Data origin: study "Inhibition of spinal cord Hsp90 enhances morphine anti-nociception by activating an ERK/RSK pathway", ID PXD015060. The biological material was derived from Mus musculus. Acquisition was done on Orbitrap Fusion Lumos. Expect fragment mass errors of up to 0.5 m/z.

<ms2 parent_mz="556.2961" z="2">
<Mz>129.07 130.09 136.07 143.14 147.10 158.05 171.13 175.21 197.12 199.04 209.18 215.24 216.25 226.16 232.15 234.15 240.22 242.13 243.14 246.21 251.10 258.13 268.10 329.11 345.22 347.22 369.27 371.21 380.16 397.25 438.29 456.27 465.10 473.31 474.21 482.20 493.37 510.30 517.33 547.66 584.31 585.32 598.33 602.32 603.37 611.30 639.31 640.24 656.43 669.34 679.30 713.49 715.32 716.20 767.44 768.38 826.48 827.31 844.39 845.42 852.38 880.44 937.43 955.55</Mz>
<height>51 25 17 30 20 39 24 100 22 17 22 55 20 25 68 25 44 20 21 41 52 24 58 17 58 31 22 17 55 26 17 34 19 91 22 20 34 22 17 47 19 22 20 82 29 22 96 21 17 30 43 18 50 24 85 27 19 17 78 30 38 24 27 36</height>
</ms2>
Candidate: [-17.0265]-QRELEQLGR
Probability correct: 99%
Competing matches: nothing close
PTMs: ammonia loss on the N-terminus
Molecular formula: C46H78N16O16
Cleavages seen: 7 of 8
Protein: Plectin (Plec, Q9QXS1)
Observed mass: 1110.578 Da
Peak assignments: y1 175.21, y2 232.15, y3 345.22, y4 473.31, y5 602.32, y6 715.32, y7 844.39, b2 268.10, b3 397.25, b4 510.30, b5 639.31, b6 767.44, b7 880.44, b8 937.43, y5-H2O 584.31, y5-NH3 585.32, y7-H2O 826.48, b2-NH3 251.10, b3-NH3 380.16, a2 240.22, a3 369.27, a5 611.30, parent-H2O(2+) 547.66, y4 iso1 474.21, y5 iso1 603.37, b5 iso1 640.24, y6 iso1 716.20, b6 iso1 768.38, y7 iso1 845.42